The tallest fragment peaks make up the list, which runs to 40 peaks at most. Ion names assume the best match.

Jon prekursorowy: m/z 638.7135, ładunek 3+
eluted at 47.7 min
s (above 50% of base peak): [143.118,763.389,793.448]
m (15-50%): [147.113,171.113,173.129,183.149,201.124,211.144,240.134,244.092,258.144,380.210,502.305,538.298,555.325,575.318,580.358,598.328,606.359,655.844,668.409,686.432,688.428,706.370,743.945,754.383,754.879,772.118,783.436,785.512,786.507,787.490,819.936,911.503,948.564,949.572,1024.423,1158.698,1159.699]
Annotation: 147.113 is y1; 743.945 is y15^2+; 171.113 is b2; 380.210 is b7^2+; 555.325 is b11-H2O^2+; 143.118 is a2
Putative peptide: GLEKPPHLAALVLARGGSK [90%]
Formula: C86H148N26O23
Precursor error: -1.2 ppm
Bond coverage: 4 of 18
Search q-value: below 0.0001
From protein: N-acylneuraminate cytidylyltransferase (Cmas, Q99KK2)
Position in protein: 36-54
Protein's organism: Mus musculus
Precursor neutral mass: 1913.119 Da

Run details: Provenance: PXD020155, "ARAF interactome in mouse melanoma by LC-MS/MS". The sample originates from Mus musculus. Sample conditions: strain: NRAS-mutated mouse melanoma cells; material: cultured melanoma cells; medium: HAM F-12 with 10% fetal bovine serum; extract: anti-ARAF immunoprecipitation, on-bead tryptic digest. Enzymatic digestion was performed using trypsin. Instrument: Q Exactive HF-X; fragmentation: HCD.